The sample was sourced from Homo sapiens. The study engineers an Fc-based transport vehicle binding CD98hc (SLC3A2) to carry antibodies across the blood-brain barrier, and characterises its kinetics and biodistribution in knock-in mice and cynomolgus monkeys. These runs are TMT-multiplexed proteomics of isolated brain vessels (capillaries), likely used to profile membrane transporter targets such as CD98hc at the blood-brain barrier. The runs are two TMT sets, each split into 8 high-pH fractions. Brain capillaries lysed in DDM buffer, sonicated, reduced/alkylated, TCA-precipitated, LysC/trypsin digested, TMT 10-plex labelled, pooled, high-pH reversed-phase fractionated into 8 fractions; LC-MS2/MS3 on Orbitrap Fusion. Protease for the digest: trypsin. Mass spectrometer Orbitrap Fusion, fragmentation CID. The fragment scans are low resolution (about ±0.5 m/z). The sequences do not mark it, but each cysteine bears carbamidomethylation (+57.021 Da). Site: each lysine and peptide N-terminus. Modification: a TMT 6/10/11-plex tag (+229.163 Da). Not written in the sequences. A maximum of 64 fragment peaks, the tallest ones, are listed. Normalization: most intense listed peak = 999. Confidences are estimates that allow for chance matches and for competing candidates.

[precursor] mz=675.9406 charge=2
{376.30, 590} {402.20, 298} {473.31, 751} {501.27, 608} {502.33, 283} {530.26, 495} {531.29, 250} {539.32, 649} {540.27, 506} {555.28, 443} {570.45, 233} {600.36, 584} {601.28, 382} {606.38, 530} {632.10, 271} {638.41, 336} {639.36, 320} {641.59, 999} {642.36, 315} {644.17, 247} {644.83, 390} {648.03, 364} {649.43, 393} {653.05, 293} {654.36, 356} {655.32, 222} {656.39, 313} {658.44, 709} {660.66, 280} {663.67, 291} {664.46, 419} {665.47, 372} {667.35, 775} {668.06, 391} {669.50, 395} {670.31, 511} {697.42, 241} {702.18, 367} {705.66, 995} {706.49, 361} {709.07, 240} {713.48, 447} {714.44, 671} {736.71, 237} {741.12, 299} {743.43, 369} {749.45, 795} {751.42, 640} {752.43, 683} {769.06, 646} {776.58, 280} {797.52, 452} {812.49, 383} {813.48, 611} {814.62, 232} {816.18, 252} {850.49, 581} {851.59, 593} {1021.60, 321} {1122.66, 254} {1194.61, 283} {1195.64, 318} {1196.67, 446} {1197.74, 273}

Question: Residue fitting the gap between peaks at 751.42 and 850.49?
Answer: Subtraction gives 99.07, which matches the residue mass of valine (V) (99.07).

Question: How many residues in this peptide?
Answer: Number of residues: 8.

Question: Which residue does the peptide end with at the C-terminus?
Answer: Lysine, written K.

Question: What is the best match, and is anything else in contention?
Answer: TAVVLVYK (confident)

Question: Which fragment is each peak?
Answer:
376.30 → y1
402.20 → b2
473.31 → a3
501.27 → b3
539.32 → y2
600.36 → b4
638.41 → y3
713.48 → b5
751.42 → y4
812.49 → b6
850.49 → y5